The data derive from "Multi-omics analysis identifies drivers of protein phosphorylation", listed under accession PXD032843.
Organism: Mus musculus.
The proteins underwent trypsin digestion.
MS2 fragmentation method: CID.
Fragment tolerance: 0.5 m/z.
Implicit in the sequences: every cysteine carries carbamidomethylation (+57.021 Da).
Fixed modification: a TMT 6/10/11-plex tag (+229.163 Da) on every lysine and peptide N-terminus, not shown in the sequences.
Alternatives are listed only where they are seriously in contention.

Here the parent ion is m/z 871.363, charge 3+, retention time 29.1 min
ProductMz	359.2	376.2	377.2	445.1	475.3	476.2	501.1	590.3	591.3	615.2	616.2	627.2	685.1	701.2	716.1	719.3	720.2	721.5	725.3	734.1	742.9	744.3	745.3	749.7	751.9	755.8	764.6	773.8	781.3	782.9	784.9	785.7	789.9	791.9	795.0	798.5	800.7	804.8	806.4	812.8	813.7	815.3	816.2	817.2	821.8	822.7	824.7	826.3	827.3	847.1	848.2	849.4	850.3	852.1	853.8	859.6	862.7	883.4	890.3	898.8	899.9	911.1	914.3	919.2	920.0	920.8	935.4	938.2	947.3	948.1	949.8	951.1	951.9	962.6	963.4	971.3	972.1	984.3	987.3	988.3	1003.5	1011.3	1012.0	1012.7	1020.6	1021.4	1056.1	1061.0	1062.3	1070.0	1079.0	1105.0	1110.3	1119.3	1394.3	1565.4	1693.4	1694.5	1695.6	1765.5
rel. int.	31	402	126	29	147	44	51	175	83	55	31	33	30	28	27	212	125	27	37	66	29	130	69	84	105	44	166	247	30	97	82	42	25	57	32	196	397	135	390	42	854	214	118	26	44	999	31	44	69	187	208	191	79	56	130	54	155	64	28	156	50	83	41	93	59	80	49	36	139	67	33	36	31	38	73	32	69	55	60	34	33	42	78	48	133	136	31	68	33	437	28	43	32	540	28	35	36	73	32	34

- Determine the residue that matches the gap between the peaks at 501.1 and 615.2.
  Gap 114.1: asparagine (N), residue mass 114.0.

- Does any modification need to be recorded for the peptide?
  Affirmative: phosphorylation on S9 and phosphorylation on S10.

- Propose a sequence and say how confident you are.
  {"EAANEAGDS(ph)S(ph)QDEAEEDVK": "secure"}

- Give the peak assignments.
  y(1)	376.2
y(2)	475.3
y(3)	590.3
y(4)	719.3
y(5)	848.2
y(11) 2+	813.7
b(3)	501.1
b(4)	615.2
b(5)	744.3
b(6)	815.3
b(8)	987.3
b(11) 2+	725.3
b(12) 2+	782.9
b(13)	1693.4
b(13) 2+	847.1
b(15) 2+	947.3
b(18) 2+	1119.3
y(12)-H3PO4 2+	821.8
b(12)-H2O 2+	773.8
b(13)-H3PO4 2+	798.5
b(15)-H3PO4 2+	898.8
b(15)-H2O 2+	938.2
b(17)-H3PO4 2+	1020.6
y(11)-NH3 2+ or y(11)-H2O 2+	804.8
y(1) M+1	377.2
y(2) M+1	476.2
y(3) M+1	591.3
y(4) M+1	720.2
b(5) M+1	745.3
b(6) M+1	816.2
b(8) M+1	988.3

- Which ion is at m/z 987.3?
  The signal at m/z 987.3 is annotated b(8): the first 8 residues (EAANEAGD), charge 1+.

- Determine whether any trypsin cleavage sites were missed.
  No, none.

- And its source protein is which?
  DNA-directed RNA polymerase III subunit RPC5 (Polr3e, Q9CZT4), residues 153 to 171.

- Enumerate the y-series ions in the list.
  y1, y2, y3, y4, y5 and y11.